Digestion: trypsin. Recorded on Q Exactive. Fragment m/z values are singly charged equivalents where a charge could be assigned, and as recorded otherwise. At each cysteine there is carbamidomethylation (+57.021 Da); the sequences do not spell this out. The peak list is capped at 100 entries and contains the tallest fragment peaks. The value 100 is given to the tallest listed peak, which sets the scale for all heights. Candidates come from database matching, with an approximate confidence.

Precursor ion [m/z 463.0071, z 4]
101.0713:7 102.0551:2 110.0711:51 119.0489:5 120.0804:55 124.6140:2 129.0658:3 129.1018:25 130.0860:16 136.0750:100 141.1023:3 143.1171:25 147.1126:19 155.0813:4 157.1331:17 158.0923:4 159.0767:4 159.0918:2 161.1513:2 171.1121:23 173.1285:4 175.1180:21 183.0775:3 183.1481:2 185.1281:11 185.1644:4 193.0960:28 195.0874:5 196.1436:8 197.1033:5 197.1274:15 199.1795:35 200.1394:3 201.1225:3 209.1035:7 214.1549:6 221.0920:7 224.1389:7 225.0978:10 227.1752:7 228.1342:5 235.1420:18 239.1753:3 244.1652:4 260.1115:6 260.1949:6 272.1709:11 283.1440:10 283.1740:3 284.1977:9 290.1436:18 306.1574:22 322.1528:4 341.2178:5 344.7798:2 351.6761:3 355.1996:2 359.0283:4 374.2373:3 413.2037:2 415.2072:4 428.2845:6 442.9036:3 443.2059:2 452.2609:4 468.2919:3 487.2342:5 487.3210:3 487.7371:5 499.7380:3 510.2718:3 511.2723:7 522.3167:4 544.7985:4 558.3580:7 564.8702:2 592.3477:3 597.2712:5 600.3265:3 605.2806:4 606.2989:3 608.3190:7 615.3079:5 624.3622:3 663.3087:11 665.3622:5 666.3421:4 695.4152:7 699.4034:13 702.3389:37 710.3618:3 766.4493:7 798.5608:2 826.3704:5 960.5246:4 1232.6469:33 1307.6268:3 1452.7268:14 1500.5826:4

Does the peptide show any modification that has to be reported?
No, there is none to report.

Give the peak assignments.
101.07: imm. Q | 110.07: imm. H | 129.10: y1-H2O | 130.09: y1-NH3 | 136.08: imm. Y | 143.12: a2 | 147.11: y1 | 171.11: b2 | 244.17: y4²⁺ | 260.19: y2 | 284.20: b3 | 341.22: int(LNL) | 374.24: y3 | 452.26: y8²⁺ | 487.32: y4 | 544.80: y10²⁺ | 558.36: y5 | 608.32: y12-NH3²⁺ | 695.42: y6 | 766.45: y7 | 960.52: y9 | 1232.65: y12 | 1452.73: y14

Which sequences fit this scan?
VAIIGYGSQGHAHALNLK - 99%

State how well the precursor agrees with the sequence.
The error is -0.7 ppm, given a calculated m/z of 463.0074.

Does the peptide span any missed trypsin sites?
Count: 0.

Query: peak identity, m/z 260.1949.
Ion y2 is the peak at m/z 260.1949: the last 2 residues (LK), charge 1+.